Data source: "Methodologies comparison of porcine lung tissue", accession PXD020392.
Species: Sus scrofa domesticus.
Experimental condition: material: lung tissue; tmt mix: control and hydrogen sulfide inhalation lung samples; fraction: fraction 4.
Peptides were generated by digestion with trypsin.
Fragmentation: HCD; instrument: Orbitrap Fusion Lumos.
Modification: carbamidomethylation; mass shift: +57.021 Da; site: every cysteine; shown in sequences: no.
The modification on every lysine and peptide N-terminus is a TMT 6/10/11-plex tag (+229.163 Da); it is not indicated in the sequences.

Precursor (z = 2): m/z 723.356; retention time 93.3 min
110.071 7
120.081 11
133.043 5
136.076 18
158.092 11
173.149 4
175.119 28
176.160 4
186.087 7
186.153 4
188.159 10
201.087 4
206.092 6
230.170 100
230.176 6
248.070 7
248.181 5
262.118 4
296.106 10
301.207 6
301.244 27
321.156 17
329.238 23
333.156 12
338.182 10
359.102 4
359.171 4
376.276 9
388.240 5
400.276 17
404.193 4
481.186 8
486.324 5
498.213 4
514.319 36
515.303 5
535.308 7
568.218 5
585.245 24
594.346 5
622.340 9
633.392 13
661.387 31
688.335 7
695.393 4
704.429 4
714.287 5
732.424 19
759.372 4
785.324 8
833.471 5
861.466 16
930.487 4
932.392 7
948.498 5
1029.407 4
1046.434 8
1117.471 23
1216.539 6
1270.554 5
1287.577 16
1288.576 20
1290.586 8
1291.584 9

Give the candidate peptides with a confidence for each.
VANFAESCYR, 99%

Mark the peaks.
230.170 cleaved tag
514.319 b3
661.387 b4
175.119 y1
301.244 a1
585.245 y4
329.238 b1
1117.471 y9
732.424 b5
136.076 imm. Y
321.156 y2-NH3
400.276 b2
861.466 b6
633.392 a4
333.156 ANF internal
158.092 y1-NH3
120.081 imm. F
338.182 y2
785.324 y6
481.186 y3-NH3
1046.434 y8
932.392 y7
248.070 SC internal
186.087 AN internal
948.498 b7
833.471 a6
133.043 imm. C(cam)
486.324 a3
714.287 y5
568.218 y4-NH3
262.118 NF internal
201.087 AE internal
1029.407 y8-NH3
404.193 ANFA internal
704.429 a5
930.487 b7-H2O
498.213 y3

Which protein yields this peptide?
Laminin subunit alpha-4 (A0A4X1V4N3), residues 139 to 148 (shared; other genes: 24).

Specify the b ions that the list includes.
b1, b2, b3, b4, b5, b6 and b7.

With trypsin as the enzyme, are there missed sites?
There are none.

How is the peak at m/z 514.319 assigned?
m/z: 514.319 | Ion: b3 | Description: the first 3 residues (VAN), charge 1+